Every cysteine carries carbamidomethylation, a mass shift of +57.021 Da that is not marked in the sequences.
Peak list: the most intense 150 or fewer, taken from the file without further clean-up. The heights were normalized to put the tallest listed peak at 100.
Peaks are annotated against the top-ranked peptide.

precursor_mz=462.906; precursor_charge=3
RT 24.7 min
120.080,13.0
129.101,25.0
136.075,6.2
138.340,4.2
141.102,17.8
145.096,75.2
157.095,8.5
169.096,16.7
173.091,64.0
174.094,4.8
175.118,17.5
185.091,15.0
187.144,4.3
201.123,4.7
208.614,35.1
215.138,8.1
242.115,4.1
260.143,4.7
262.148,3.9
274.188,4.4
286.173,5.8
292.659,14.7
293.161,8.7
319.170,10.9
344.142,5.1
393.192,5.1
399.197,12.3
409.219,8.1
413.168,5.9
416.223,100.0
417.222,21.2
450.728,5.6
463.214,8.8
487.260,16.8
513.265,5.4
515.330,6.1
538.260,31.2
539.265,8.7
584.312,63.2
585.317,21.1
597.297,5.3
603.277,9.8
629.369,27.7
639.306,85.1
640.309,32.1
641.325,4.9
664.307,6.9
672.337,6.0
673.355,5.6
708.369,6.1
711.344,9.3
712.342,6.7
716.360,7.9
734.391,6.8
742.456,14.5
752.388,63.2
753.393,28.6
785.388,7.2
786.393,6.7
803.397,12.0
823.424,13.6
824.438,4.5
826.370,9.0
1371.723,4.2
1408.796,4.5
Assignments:
y1 +R	175.118
y2 +S	262.148
y3 +G	319.170
y4 +P	416.223
y4^2+	208.614
y5 +A	487.260
y6 +P	584.312
y6^2+	292.659
b2 +MK	260.143
b5 +LN(deam)D	603.277
b6 +L	716.360
b7 +S	803.397
b8^2+ +P	450.728
y4-NH3	399.197
b7-H2O	785.388
b7-H2O^2+	393.192
internal LN(deam)D	344.142
y6^2+ isotope	293.161
y4 isotope	417.222
y6 isotope	585.317
b7-H2O isotope	786.393
Candidate: MKLN(deam)DLSPAPGSR
ID confidence: 95%
PTMs: deamidation on N4 | Molecular formula: C58H99N17O20S | Intensity explained: 36% | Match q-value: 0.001 | Order taken from the database: M1-K2, L3-D5

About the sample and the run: The proteins had been digested by trypsin. Tandem mass spectra were obtained on Orbitrap Exploris 480 by means of HCD fragmentation.